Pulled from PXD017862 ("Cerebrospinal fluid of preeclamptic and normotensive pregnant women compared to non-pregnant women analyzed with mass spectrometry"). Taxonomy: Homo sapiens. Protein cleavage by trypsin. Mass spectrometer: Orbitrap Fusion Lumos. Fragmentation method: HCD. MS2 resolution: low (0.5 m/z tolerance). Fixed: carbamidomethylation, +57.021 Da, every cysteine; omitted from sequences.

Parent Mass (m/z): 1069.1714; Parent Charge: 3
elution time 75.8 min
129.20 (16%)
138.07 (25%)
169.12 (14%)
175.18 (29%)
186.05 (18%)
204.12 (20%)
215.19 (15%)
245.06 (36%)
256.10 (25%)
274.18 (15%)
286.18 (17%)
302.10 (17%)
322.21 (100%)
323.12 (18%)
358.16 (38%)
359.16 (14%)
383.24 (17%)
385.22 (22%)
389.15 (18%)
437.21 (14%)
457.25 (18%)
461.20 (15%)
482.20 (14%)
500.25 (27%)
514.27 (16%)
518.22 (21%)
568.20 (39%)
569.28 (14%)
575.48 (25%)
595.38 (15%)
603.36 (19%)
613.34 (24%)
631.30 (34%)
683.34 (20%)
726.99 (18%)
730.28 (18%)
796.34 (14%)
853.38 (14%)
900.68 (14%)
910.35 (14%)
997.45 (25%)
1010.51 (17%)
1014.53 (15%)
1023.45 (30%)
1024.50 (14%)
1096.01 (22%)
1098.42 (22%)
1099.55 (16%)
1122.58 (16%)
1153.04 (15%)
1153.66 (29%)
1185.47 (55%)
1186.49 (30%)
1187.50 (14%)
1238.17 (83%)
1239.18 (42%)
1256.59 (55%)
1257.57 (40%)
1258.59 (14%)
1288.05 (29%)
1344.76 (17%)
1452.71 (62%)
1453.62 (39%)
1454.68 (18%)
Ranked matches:
  SSVDELVGIDYSLMKDPVASTSNLDMDFR via the M+1 peak, 0.25
Observed mass: 3204.492 Da (M+1 peak)
Ion assignments:
175.18	y1
256.10	b3-H2O
274.18	b3
322.21	y2
389.15	b4
437.21	y3
500.25	b5-H2O
518.22	b5
568.20	y4
569.28	y4 isotope
603.36	a6
613.34	b6-H2O
631.30	b6
683.34	y5
726.99	y13++
730.28	b7
796.34	y6
910.35	y7
997.45	y8
1010.51	b19++
1098.42	y9
1099.55	y9 isotope
1153.04	y20++
1185.47	y10
1186.49	y10 isotope
1238.17	y22++
1256.59	y11
1257.57	y11 isotope
1288.05	y23++
1452.71	y13
1453.62	y13 isotope